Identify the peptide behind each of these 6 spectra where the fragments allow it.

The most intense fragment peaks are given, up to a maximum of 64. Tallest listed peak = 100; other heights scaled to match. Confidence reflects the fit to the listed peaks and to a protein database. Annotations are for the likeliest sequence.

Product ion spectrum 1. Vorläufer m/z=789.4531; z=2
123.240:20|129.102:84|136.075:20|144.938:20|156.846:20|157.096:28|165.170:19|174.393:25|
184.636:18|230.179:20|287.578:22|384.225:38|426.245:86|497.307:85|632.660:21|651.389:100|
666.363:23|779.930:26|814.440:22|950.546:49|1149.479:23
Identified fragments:
ion	m/z
y4	426.25
y6	651.39
y8	950.55
b1	157.10
b3	384.23
b4	497.31
b6	814.44
a1	129.10
Best match: (+43.01)-LLNLMWLPKPPGR - 0.90
PTMs: carbamylation on the N-terminus
Elemental formula: C74H120N20O16S
Theoretical neutral mass: 1576.8912 Da
Matched intensity: 64%
Order not shown by the fragments: L2-N3, P8-K9, P10-R13

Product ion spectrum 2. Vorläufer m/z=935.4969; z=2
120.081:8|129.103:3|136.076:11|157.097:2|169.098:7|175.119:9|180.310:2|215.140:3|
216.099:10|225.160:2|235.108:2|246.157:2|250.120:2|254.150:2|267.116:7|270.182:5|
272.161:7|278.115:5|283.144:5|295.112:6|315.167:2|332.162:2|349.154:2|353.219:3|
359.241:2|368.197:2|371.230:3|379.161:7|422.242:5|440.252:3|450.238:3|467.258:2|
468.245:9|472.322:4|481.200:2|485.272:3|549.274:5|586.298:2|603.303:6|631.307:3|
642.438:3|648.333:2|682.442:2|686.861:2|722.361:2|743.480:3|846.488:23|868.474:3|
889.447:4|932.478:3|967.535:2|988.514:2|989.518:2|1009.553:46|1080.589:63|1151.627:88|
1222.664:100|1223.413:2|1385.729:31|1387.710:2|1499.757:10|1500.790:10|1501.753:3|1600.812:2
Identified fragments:
ion	m/z
y1	175.12
y2	246.16
y3	359.24
y4	472.32
y6	642.44
y7	743.48
y8	846.49
y9	1009.55
y10	1080.59
y11	1151.63
y12	1222.66
y13	1385.73
y15	1600.81
b2	157.10
b3	270.18
b4	371.23
b5	485.27
b6	648.33
b4-H2O	353.22
b5-H2O	467.26
b5-NH3	468.25
b6-NH3	631.31
a2	129.10
int(LT)	215.14
int(TN)	216.10
int(YA)	235.11
int(NY-CO)	250.12
int(GLT-H2O)	254.15
int(GLT)	272.16
int(NY)	278.12
int(NYA)	349.15
int(TNY)	379.16
Y immonium	136.08
Best match: VGLTNYAAAYCTGLLLAR - 0.99
PTMs: none
Elemental formula: C84H136N22O24S
Theoretical neutral mass: 1868.9819 Da
Matched intensity: 80%
Order not shown by the fragments: V1-G2, G13-L14

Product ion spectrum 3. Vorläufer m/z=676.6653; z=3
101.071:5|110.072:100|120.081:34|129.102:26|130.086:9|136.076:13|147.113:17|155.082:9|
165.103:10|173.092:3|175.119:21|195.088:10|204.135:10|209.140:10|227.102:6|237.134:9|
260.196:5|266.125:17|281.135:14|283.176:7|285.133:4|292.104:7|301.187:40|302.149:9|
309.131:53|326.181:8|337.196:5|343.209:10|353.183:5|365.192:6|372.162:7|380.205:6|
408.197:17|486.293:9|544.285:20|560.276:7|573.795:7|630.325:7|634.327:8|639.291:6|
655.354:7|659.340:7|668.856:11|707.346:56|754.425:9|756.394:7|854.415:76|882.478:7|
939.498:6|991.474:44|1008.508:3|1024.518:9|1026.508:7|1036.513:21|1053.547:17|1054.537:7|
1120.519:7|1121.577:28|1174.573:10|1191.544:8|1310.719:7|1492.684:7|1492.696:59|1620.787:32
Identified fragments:
ion	m/z
y1	175.12
y3	343.21
y5	544.29
y6	707.35
y7	854.42
y8	991.47
y9	1120.52
y10	1191.54
y13	1492.70
y14	1620.79
b3	309.13
b4	408.20
b11	1174.57
y3-NH3	326.18
a3	281.14
a4	380.21
int(PG)	155.08
int(HV-CO)	209.14
int(HV)	237.13
int(KPG)	283.18
int(HF)	285.13
int(PGF)	302.15
int(PGFAEH)	639.29
H immonium	110.07
F immonium	120.08
Y immonium	136.08
Best match: (+43.01)-GAHVKPGFAEHFYSNPAR - 0.85 / something unlisted - 0.15
PTMs: carbamylation on the N-terminus
Elemental formula: C92H130N28O25
Theoretical neutral mass: 2026.9762 Da
Matched intensity: 63%
Order not shown by the fragments: G1-H3, P6-F8, S14-N15, P16-A17

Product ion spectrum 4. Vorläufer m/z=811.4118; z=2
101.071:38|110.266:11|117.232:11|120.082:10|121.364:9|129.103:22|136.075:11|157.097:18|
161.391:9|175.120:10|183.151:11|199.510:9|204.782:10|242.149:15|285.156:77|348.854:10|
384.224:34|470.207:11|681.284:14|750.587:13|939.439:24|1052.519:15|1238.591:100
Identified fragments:
ion	m/z
y1	175.12
y7	939.44
y8	1052.52
y9	1238.59
b1	157.10
b2	285.16
b3	384.22
a1	129.10
Q immonium	101.07
Y immonium	136.08
Best match: (+43.01)-IQVWLYEQVNMR - 0.90
PTMs: carbamylation on the N-terminus
Elemental formula: C73H112N20O20S
Theoretical neutral mass: 1620.8082 Da
Matched intensity: 71%
Order not shown by the fragments: Y6-M11

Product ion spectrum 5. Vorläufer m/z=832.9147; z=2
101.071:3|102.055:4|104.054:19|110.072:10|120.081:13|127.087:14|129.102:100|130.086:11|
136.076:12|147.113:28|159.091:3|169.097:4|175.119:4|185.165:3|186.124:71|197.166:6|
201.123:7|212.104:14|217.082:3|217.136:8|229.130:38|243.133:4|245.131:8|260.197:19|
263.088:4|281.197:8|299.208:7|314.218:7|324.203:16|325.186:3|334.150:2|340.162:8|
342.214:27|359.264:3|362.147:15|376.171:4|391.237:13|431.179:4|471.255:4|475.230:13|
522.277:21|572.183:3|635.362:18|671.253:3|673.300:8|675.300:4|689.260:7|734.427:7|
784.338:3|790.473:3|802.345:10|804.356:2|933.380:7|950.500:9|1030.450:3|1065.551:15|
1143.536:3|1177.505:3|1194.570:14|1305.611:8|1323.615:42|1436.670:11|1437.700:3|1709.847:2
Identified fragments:
ion	m/z
y1	147.11
y2	260.20
y3	391.24
y4	522.28
y5	635.36
y6	734.43
y8	950.50
y10	1194.57
y11	1323.62
b2	229.13
b3	342.21
b4	471.26
b7	802.35
b9	1030.45
b10	1143.54
y1-H2O	129.10
y1-NH3	130.09
y11-H2O	1305.61
b2-NH3	212.10
b3-H2O	324.20
b3-NH3	325.19
b7-H2O	784.34
a3	314.22
int(SE)	217.08
int(LM-CO)	217.14
int(IE)	243.13
int(LM)	245.13
int(MM)	263.09
int(LMM)	376.17
int(DSEV)	431.18
E immonium	102.06
M immonium	104.05
Best match: (+43.01)-GKIEEDSEVLMMIK - 0.85 / something unlisted - 0.15
PTMs: carbamylation on the N-terminus
Elemental formula: C70H121N17O25S2
Theoretical neutral mass: 1663.8161 Da
Matched intensity: 63%
Order not shown by the fragments: G1-K2, E5-D6

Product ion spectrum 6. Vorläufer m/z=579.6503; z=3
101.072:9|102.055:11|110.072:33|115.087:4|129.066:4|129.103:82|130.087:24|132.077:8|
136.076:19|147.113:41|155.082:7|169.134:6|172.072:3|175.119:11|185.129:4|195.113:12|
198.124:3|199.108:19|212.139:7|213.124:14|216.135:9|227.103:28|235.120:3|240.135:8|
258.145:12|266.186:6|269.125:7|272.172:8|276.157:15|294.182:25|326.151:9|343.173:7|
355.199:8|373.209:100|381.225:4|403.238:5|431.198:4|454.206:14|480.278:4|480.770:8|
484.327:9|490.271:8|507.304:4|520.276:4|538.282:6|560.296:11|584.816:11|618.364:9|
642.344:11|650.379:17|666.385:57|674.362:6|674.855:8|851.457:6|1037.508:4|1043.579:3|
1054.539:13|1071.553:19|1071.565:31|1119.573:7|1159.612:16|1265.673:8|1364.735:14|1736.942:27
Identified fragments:
ion	m/z
y1	147.11
y2	276.16
y3	373.21
y6	666.39
y8	851.46
y11	1119.57
y11++	560.30
b5	618.36
b10	1071.57
b11++	584.82
b12	1265.67
b13	1364.74
y1-H2O	129.10
y1-NH3	130.09
y2-H2O	258.15
y3-H2O	355.20
b2-H2O	212.14
b2-NH3	213.12
b4-NH3	431.20
b10-NH3	1054.54
b13-NH3++	674.36
prec	1736.94
int(PG)	155.08
int(GN)	172.07
int(PP)	195.11
int(PE-CO)	199.11
int(PE)	227.10
int(PGN)	269.13
int(PPV)	294.18
int(PGNGQ)	454.21
int(TMSK(+42.05))	490.27
int(PPVPE)	520.28
Q immonium	101.07
E immonium	102.06
Best match: KTMSK(+42.05)PGNGQPPVPEK - 0.45 / K(+42.05)TMSKPGNGQPPVPEK - 0.05 / something unlisted - 0.50
The fragments leave the site open.

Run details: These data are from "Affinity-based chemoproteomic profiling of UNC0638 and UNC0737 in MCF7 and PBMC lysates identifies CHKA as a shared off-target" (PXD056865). The sample was taken from Homo sapiens. Affinity-based chemoproteomics was used to find protein targets of the G9a/GLP inhibitor UNC0638 and its inactive control UNC0737. A biotinylated UNC0638 analogue on streptavidin beads enriched binders from MCF7 or PBMC lysates pre-incubated with DMSO, UNC0638 or UNC0737 as competitors. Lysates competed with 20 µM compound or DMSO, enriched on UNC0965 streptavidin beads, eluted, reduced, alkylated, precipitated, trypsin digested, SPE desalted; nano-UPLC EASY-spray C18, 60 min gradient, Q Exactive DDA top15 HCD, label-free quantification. For digestion, trypsin was used. Instrument = Q Exactive. Fragments with a clear isotope pattern were recalculated as singly charged ions.